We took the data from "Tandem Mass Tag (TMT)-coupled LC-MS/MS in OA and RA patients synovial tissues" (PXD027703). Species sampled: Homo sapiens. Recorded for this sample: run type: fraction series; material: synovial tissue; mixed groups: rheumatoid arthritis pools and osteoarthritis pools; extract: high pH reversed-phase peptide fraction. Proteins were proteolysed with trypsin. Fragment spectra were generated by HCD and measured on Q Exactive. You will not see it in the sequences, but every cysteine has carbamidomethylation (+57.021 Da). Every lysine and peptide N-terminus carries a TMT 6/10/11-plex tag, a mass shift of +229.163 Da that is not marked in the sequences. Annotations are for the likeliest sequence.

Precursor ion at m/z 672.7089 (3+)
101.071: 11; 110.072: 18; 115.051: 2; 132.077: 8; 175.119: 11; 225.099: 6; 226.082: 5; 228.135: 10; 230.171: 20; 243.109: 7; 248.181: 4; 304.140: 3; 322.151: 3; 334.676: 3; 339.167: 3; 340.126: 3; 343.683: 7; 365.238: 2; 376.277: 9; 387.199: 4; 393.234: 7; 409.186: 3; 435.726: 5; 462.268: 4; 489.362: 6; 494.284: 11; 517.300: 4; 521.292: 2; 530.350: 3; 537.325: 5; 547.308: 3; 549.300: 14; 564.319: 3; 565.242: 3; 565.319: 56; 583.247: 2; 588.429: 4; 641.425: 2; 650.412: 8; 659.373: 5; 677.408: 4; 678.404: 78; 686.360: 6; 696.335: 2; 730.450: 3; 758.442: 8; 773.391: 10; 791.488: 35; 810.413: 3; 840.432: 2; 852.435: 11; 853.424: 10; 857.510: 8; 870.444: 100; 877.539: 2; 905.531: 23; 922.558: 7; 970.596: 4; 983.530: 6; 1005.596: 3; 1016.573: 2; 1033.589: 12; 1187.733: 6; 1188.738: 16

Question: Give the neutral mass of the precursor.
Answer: 2015.105 Da, which is the difference m/z − 1.00728 multiplied by 3.

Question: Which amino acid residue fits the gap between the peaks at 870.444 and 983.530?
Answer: The gap is 113.086, which matches leucine or isoleucine (L/I), residue mass 113.084.

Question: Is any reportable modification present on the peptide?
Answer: No.

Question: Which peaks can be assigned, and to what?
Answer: y1+ 175.119, y4+ 462.268, y5+ 549.300, y6+ 686.360, y6++ 343.683, y7+ 773.391, y7++ 387.199, y8+ 870.444, y8++ 435.726, y9+ 983.530, b1+ 393.234, b2+ 494.284, b3+ 565.319, b4+ 678.404, b5+ 791.488, b6+ 905.531, b7+ 1033.589, y6-H2O++ 334.676, y8-H2O+ 852.435, y8-NH3+ 853.424, b3-H2O+ 547.308, a1+ 365.238, a3+ 537.325, a4+ 650.412, a6+ 877.539, a7+ 1005.596, internal SH 225.099, internal LN 228.135, internal NQ 243.109, internal PSH-H2O 304.140, internal PSH 322.151, internal PSHS 409.186, internal PSHSSS 583.247, immonium Q 101.071, immonium H 110.072, cleaved tag 230.171

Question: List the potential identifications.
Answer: YTAILNQIPSHSSSIR (confidence 99%)

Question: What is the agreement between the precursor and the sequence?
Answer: The calculated m/z comes out at 672.7074, for an error of +2.3 ppm.